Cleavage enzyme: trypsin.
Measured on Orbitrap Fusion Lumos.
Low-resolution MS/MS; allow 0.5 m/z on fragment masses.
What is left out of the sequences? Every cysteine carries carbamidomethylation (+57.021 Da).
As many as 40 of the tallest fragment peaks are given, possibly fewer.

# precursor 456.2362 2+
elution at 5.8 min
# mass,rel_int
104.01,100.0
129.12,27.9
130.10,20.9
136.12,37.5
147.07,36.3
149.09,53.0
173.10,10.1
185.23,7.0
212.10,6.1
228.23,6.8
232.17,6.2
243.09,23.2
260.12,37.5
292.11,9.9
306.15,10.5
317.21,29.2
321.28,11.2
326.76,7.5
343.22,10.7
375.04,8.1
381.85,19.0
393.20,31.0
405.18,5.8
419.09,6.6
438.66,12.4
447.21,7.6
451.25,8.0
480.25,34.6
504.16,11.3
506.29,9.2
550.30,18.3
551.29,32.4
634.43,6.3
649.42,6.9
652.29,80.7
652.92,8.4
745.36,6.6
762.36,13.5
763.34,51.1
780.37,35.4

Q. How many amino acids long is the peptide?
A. Number of residues: 8.

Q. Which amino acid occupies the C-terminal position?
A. K, that is, lysine.

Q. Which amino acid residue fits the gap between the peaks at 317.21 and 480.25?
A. The difference is 163.04, which corresponds to tyrosine (Y), residue mass 163.06.

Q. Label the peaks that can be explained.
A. y6 = 652.29, y7-NH3 = 763.34, y2 or b2 = 260.12, imm Y = 136.12, y1 = 147.07, y7 = 780.37, y4 = 480.25, y5 = 551.29, y3 = 317.21, y1-H2O = 129.12, b2-NH3 or y2-NH3 = 243.09, y7-H2O++ = 381.85, y7-H2O = 762.36, b3-H2O = 343.22, precursor-H2O++ = 447.21, y6++ = 326.76, a2 = 232.17

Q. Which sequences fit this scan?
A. MQTAYGIK
Confidence: 0.99

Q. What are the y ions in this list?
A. y1, y3, y4, y5, y6 and y7.

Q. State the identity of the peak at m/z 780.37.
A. You are looking at y7 at m/z 780.37, which corresponds to the last 7 residues (QTAYGIK), charge 1+.